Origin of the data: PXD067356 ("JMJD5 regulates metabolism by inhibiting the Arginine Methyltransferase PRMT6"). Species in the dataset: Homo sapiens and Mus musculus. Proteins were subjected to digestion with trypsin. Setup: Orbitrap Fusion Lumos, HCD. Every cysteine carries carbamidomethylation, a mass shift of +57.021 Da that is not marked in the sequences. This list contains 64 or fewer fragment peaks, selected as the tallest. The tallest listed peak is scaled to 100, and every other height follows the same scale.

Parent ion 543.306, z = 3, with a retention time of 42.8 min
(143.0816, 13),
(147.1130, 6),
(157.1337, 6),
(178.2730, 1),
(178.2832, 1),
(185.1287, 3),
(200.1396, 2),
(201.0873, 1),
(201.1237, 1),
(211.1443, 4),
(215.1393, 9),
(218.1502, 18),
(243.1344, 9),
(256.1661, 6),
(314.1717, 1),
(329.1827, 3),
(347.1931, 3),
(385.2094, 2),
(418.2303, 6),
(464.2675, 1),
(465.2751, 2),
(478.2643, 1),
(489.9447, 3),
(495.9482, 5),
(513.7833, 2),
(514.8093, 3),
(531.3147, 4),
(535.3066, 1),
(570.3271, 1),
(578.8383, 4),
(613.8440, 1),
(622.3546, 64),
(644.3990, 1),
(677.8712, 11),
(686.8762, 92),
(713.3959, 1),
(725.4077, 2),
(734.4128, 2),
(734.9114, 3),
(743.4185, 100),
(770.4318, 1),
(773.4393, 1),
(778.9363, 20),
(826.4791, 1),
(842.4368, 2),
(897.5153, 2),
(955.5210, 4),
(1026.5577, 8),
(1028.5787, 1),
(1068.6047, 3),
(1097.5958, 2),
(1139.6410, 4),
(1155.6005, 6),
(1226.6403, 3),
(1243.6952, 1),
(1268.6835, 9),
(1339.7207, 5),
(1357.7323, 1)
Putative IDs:
  AALESQVRELLAEAK - 99%
PTMs: none; Calculated monoisotopic mass: 1626.8941 Da; Matched intensity: 87%; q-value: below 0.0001; Source protein: Cytospin-B (SPECC1, Q5M775); Location: 164-178; Protein's organism: Homo sapiens; Precursor neutral mass: 1626.896 Da
Interpreted peaks: {"147.1130": "y(1)", "218.1502": "y(2)", "347.1931": "y(3)", "418.2303": "y(4)", "531.3147": "y(5)", "644.3990": "y(6)", "773.4393": "y(7)", "465.2751": "y(8) 2+", "514.8093": "y(9) 2+", "578.8383": "y(10) 2+", "1243.6952": "y(11)", "622.3546": "y(11) 2+", "686.8762": "y(12) 2+", "743.4185": "y(13) 2+", "495.9482": "y(13) 3+", "778.9363": "y(14) 2+", "143.0816": "b(2)", "256.1661": "b(3)", "385.2094": "b(4)", "1097.5958": "b(10)", "200.1396": "y(2)-H2O", "201.1237": "y(2)-NH3", "329.1827": "y(3)-H2O", "1139.6410": "y(10)-NH3", "570.3271": "y(10)-NH3 2+", "613.8440": "y(11)-NH3 2+", "677.8712": "y(12)-H2O 2+", "734.4128": "y(13)-H2O 2+", "734.9114": "y(13)-NH3 2+", "157.1337": "int(AL-CO)", "185.1287": "int(AL)", "201.0873": "int(AE)", "215.1393": "int(LE-CO)", "243.1344": "int(LE)", "314.1717": "int(ALE)"}